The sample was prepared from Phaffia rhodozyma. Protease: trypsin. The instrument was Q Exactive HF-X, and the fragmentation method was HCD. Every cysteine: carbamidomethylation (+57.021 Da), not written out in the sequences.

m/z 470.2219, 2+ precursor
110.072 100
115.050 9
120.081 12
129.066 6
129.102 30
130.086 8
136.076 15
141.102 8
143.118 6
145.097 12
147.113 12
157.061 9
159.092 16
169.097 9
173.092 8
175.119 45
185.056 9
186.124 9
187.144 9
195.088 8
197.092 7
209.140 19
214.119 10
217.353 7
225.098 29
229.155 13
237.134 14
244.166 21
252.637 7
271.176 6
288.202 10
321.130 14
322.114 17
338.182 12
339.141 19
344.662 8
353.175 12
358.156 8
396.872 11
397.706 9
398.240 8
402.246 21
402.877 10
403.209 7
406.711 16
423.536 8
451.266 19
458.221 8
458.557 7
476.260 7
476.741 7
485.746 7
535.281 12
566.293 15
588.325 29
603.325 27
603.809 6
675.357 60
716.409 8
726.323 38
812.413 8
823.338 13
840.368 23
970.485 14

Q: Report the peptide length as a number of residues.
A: It contains 7 residues.

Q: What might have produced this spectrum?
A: VNCDYIR [99%]

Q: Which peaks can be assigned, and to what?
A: 136.076 [immonium Y] | 175.119 [y1] | 186.124 [a2] | 197.092 [b2-NH3] | 214.119 [b2] | 271.176 [y2-NH3] | 288.202 [y2] | 451.266 [y3] | 566.293 [y4] | 726.323 [y5] | 823.338 [y6-NH3] | 840.368 [y6]
Looks chimeric with: SNHVGTHSWNIR (3+, m/z 469.90): 339.141 [b3] | 402.246 [y3] | 588.325 [y4] | 675.357 [y5] | 812.413 [y6] | 970.485 [y8]